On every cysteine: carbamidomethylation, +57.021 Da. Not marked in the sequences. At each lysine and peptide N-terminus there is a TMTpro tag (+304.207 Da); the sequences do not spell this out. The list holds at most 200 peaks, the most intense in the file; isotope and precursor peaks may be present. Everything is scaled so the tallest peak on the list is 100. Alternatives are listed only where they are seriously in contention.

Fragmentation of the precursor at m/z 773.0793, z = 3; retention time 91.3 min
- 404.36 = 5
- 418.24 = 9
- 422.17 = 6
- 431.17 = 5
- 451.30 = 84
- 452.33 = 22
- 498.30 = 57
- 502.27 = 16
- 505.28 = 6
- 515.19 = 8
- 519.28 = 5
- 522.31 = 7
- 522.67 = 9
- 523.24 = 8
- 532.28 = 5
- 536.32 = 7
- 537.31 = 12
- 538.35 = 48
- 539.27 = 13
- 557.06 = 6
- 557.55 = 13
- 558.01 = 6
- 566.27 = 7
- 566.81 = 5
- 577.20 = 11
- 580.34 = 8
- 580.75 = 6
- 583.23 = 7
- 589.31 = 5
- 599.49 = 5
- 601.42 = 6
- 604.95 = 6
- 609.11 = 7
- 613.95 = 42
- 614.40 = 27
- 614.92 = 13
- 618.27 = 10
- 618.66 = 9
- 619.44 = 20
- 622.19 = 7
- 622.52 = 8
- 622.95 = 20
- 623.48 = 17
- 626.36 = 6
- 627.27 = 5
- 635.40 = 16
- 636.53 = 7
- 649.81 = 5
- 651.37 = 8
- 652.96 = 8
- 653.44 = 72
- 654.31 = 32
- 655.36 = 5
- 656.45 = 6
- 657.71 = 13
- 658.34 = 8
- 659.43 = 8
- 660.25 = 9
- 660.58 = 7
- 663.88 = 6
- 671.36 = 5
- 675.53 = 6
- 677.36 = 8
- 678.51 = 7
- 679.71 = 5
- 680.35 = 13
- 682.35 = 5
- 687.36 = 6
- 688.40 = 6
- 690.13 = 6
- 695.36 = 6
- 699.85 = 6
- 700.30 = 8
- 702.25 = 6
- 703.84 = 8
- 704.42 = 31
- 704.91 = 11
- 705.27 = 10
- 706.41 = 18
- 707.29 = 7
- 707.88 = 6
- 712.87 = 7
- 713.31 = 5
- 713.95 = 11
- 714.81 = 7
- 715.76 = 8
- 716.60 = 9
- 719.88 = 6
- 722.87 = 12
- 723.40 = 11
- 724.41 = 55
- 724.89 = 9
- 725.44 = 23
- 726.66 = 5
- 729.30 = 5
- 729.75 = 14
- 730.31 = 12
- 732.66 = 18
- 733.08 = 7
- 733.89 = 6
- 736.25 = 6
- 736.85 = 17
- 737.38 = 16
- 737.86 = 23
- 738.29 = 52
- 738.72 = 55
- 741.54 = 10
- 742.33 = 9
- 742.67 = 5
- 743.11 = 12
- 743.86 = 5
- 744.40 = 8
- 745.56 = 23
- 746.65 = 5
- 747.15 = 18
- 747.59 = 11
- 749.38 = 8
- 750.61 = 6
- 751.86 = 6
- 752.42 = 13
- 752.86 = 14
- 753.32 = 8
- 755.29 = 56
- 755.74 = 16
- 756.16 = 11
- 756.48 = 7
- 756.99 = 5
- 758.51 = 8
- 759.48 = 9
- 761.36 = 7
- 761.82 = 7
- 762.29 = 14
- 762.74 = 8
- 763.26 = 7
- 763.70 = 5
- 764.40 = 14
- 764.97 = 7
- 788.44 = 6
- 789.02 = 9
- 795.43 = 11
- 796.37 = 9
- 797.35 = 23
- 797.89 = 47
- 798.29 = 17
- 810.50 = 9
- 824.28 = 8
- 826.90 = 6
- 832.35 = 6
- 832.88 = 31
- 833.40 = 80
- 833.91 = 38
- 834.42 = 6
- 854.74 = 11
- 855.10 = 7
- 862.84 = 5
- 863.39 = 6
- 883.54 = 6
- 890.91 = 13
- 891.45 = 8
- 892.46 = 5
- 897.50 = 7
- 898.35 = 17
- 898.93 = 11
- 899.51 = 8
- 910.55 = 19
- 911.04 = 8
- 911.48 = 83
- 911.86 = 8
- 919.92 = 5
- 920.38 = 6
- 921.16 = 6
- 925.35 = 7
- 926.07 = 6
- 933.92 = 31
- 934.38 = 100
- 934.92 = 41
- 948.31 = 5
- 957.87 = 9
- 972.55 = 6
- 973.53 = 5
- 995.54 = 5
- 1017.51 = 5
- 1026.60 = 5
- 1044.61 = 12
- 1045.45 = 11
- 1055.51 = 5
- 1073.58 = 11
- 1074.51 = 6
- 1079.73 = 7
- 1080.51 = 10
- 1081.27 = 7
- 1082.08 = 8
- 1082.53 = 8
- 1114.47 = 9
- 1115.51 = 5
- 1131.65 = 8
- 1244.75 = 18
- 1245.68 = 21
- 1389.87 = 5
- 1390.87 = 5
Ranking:
1. LGFTSSFSIYDAADSK (almost certain)
Theoretical neutral mass: 2316.2135 Da
Ion assignments:
451.30 → y1 +K
538.35 → y2 +S
653.44 → y3 +D
724.41 → y4 +A
795.43 → y5 +A
910.55 → y6 +D
1073.58 → y7 +Y
418.24 → b1 +L
723.40 → b4 +GFT
810.50 → b5 +S
897.50 → b6 +S
1044.61 → b7 +F
1131.65 → b8 +S
1244.75 → b9 +I
622.95 → b9++
704.42 → b10++ +Y
833.40 → b13++ +DAA
934.38 → b15++ +DS
635.40 → y3-H2O
613.95 → b9-H2O++
797.89 → y12++ or b12++
452.33 → y1 isotope
539.27 → y2 isotope
636.53 → y3-H2O isotope
654.31 → y3 isotope
1074.51 → y7 isotope

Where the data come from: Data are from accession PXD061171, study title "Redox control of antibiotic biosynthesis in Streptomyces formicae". In terms of species, the sample is from Streptomyces formicae. The sample: material: whole-cell biomass; medium: SFM agar; time: 5 days growth. Cleavage enzyme: trypsin. Note that the data were acquired on Orbitrap Eclipse with CID fragmentation. Low-resolution MS/MS; allow 0.5 m/z on fragment masses.